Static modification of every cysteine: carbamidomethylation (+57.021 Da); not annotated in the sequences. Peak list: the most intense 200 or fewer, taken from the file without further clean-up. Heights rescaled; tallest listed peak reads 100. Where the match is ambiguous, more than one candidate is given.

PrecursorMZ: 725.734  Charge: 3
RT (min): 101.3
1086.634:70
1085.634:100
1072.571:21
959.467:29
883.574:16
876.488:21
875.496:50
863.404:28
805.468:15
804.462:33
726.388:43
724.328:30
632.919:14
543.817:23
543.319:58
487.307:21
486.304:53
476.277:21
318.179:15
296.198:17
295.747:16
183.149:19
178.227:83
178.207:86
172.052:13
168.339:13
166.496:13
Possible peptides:
  LGFFTTYFLPLANTLK(+114.04)SK (confidence 0.85)
  something else (confidence 0.15)
Mods: a diglycine remnant of ubiquitin on K16 | Formula: C105H159N23O27 | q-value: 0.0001 | From protein: RRP12-like protein (RRP12, Q5JTH9) | Position in protein: 582-599 | Organism: Homo sapiens | Neutral mass: 2174.180 Da | Order not shown by the fragments: L1-F3, F4-L9, P10-L11, N13-L15, K16-K18
Assignments: y9 (1085.63); y9 isotope (1086.63); y9²⁺ (543.32); y7 (875.50); y6 (804.46); b8-H2O (959.47); y9²⁺ isotope (543.82); y3 (476.28); b9-H2O (1072.57); b3 (318.18); y6 isotope (805.47)

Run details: Taxon: Homo sapiens. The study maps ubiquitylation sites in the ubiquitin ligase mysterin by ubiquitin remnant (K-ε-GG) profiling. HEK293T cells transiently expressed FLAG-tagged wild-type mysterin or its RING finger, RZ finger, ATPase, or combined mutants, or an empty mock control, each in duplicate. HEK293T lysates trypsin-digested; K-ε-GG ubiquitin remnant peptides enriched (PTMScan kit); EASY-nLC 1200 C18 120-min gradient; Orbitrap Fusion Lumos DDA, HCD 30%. The sample: strain: HEK293T; material: cells; extract: K-ε-GG ubiquitin remnant peptide enrichment. Digested with trypsin. Measured on Orbitrap Fusion Lumos (HCD).